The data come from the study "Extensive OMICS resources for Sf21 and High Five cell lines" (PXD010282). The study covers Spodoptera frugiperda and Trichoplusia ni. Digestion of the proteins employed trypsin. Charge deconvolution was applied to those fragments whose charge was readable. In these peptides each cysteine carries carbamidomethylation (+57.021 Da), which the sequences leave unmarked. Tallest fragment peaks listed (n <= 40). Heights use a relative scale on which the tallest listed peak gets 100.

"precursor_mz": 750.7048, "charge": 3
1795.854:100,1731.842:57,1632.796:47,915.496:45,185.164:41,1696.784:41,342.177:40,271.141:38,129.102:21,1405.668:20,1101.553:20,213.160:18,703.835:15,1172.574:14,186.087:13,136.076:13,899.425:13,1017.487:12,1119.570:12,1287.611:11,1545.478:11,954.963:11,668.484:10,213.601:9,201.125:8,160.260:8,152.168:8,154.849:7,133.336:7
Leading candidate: GVNAIVYM(+15.99)VDAADPDKIEASR
P(correct): 90%
PTMs: oxidation on M8
Elemental formula: C96H156N26O34S
Theoretical neutral mass: 2249.0998 Da
Matched intensity: 71%
Order not shown by the fragments: G1-N3, Y7-V9, A12-D13, P14-R21
Fragment assignments:
| m/z | ion |
|---|---|
| 129.102 | a2 |
| 136.076 | Y immonium |
| 185.164 | int(IV-CO) |
| 186.087 | int(NA) |
| 213.160 | int(IV) |
| 271.141 | b3 |
| 342.177 | b4 |
| 915.496 | y8 |
| 954.963 | y17 2+ |
| 1101.553 | y10 |
| 1172.574 | y11 |
| 1287.611 | y12 |
| 1632.796 | y15-CH4SO |
| 1696.784 | y15 |
| 1795.854 | y16 |